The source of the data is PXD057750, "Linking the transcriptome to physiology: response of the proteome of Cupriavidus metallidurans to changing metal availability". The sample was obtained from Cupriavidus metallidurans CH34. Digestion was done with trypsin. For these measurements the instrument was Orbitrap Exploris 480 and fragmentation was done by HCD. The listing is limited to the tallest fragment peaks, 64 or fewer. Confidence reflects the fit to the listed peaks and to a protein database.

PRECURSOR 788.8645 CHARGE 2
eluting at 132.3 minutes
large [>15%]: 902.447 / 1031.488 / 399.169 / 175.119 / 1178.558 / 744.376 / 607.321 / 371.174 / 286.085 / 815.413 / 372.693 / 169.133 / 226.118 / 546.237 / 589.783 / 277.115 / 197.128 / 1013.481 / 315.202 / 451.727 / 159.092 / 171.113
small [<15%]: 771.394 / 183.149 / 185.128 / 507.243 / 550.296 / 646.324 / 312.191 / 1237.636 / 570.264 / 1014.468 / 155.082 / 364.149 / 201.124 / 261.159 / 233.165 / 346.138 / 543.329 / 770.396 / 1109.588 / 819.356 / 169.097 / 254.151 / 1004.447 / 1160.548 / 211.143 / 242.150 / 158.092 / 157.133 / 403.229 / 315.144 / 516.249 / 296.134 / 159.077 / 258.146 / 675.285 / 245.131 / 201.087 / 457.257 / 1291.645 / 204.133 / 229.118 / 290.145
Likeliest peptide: C(+39.99)AALFESAHGFLDR (medium, 70%)
Measured neutral mass: 1575.714 Da
Matched peaks: y8 at 902.447, y9 at 1031.488, b4 at 399.169, y1 at 175.119, y10 at 1178.558, y6 at 744.376, y5 at 607.321, a4 at 371.174, b3 at 286.085, y7 at 815.413, b5 at 546.237, y10++ at 589.783, int FE at 277.115, y9-H2O at 1013.481, y8++ at 451.727, int AL at 185.128, y9-H2O++ at 507.243, y4 at 550.296, y11++ at 646.324, y9-NH3 at 1014.468, int FES at 364.149, int LD-CO at 201.124, int LF at 261.159, int LF-CO at 233.165, int FES-H2O at 346.138, y10-H2O at 1160.548, y1-NH3 at 158.092, int AL-CO at 157.133, y3 at 403.229, y9++ at 516.249, int SAH at 296.134, int SA at 159.077, b6 at 675.285, y11 at 1291.645, int LD at 229.118, y2 at 290.145